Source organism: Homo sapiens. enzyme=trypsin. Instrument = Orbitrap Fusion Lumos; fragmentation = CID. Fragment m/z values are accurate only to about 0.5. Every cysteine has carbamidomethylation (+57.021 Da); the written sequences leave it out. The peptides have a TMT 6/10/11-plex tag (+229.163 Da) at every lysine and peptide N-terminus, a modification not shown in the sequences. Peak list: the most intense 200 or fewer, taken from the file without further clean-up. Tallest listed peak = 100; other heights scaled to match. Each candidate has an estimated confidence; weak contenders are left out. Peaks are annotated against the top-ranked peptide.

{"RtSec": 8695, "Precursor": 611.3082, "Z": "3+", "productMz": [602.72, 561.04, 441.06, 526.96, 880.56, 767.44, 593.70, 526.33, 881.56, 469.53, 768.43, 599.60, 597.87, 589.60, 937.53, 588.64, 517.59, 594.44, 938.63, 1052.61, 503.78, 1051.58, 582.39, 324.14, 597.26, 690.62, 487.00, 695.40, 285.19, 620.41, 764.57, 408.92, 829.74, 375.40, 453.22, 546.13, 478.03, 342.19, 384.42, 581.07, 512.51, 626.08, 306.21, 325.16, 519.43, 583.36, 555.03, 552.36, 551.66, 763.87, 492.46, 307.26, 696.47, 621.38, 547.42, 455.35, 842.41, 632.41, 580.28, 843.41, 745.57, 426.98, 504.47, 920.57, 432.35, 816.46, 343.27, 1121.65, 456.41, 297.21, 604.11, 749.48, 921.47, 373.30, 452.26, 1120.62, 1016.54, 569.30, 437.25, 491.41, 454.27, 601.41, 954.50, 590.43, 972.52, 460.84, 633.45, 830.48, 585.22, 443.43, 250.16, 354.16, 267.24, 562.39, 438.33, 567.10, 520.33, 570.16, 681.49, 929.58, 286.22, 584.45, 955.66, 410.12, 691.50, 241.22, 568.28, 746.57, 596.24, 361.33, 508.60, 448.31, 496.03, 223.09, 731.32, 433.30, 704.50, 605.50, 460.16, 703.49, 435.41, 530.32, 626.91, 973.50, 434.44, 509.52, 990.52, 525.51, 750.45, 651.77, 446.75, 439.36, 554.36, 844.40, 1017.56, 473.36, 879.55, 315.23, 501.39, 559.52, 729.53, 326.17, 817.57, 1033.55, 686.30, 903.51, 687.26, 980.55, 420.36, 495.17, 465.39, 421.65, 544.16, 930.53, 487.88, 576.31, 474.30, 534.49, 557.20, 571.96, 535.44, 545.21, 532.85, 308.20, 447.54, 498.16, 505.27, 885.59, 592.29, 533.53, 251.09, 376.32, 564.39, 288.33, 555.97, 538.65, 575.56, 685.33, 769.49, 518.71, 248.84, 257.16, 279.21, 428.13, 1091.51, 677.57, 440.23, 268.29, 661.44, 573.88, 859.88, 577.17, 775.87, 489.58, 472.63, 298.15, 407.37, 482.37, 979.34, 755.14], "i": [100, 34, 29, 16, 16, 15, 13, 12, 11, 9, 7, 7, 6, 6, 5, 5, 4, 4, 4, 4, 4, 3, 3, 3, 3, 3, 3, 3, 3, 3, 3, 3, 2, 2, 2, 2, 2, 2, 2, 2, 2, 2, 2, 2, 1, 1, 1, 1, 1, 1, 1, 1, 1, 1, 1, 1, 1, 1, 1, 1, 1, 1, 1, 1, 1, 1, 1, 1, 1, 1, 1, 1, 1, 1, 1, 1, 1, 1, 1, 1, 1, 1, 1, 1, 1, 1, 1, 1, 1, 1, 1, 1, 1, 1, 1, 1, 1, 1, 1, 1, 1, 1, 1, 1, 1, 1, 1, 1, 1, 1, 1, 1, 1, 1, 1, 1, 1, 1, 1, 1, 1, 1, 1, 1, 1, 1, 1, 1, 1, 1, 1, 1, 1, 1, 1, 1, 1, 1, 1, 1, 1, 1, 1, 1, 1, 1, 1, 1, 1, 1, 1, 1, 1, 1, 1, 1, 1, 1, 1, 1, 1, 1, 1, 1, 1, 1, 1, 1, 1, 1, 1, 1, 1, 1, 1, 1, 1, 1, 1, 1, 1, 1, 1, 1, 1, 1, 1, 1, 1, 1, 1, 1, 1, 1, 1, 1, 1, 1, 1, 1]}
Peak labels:
* 582.39 = y4
* 690.62 = b11++
* 695.40 = y5
* 453.22 = y3
* 583.36 = y4 13C
* 696.47 = y5 13C
* 454.27 = y3 13C
Peptide matches: {"DTGELASSFLEFMR": 0.90}
Mods: only the fixed ones; Calculated monoisotopic mass: 1830.9025 Da; Precursor mass error: +0.2 ppm; Intensity explained: 3%; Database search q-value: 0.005; From protein: Protein virilizer homolog (VIRMA, Q69YN4); Location: 1389-1402; Organism: Homo sapiens; Neutral mass: 1830.903 Da